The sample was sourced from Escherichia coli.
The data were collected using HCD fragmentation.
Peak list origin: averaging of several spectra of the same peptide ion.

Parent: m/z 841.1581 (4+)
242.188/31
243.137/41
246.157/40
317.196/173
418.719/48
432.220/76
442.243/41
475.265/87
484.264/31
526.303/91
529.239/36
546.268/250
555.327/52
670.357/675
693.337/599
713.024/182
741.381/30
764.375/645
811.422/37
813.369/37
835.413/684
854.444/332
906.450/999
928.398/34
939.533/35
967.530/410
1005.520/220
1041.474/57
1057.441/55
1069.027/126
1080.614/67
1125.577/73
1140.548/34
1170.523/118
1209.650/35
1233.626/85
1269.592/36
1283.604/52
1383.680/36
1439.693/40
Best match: [Succinyl]-RVEIDPSLLEDDKEM[Oxidation]LEDLVAAAFNDAAR (confidence 0.85); else other (confidence 0.15)
Mods: succinylation on the N-terminus and oxidation on M15 | Calculated mass: 3360.6031 Da | Matched intensity: 57% | From protein: Nucleoid-associated protein YbaB (ybaB, P0A8B5) | Order not fixed by the main ion series: R1-E17, D18-L19, A28-R29
Annotated peaks: 243.14 = int EI | 246.16 = y2 | 317.20 = y3 | 432.22 = y4 | 529.24 = y5-NH3 | 546.27 = y5 | 693.34 = y6 | 764.38 = y7 | 835.41 = y8 | 906.45 = y9 | 1005.52 = y10 | 1233.63 = y12